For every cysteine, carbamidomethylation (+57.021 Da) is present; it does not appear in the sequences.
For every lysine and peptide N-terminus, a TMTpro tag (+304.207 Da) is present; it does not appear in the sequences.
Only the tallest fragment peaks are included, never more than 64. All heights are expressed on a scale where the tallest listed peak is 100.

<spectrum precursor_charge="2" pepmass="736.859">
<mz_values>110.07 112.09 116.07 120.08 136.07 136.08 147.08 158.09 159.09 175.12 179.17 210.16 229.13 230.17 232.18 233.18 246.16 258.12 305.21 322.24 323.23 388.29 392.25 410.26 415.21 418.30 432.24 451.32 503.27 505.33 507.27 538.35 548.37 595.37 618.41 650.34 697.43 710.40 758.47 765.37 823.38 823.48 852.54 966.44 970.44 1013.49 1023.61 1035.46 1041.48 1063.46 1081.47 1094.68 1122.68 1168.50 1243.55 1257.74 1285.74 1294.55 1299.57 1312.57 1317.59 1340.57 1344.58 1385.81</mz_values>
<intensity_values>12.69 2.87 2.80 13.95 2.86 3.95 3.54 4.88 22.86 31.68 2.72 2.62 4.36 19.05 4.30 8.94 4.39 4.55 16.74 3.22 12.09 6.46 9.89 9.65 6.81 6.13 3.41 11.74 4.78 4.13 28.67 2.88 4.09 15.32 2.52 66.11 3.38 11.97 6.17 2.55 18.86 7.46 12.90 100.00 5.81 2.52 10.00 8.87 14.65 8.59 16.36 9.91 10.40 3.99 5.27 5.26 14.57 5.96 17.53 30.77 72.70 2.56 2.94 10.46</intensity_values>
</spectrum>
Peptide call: SN(+0.98)GGSDFAWAR
Confidence: 99%
Mods: deamidation on N2 | Formula: C58[13C]7H94N16[15N]2O21 | Bonds covered: 8 of 10 | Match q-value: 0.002 | From protein: Probable D-lactate dehydrogenase, mitochondrial (LDHD, A0A9F2NR12) | Location: 321-331 | Taxon: Python bivittatus | Neutral mass: 1471.703 Da | Stretches of unproven order: G3-S5
Identified fragments: {"112.09": "immonium R-NH3", "120.08": "immonium F", "158.09": "y1-NH3", "159.09": "immonium W", "175.12": "y1", "229.13": "y2-NH3", "246.16": "y2", "258.12": "int. AW", "305.21": "whole tag", "392.25": "b1", "415.21": "y3-NH3", "432.24": "y3", "503.27": "y4", "507.27": "b2", "650.34": "y5", "765.37": "y6", "823.38": "b6", "966.44": "y9", "970.44": "b7", "1013.49": "a8", "1041.48": "b8", "1063.46": "y10-H2O", "1081.47": "y10"}

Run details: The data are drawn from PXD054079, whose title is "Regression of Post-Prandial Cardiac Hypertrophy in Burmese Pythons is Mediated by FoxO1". Sample species: Python bivittatus. Experimental condition: material: heart ventricle tissue; mixed: pooled feeding timepoints (TMT multiplex). Proteins were proteolysed with trypsin. Measured on Q Exactive HF-X. The peak lists were processed by MaxQuant, which moves fragments of known charge to their 1+ m/z.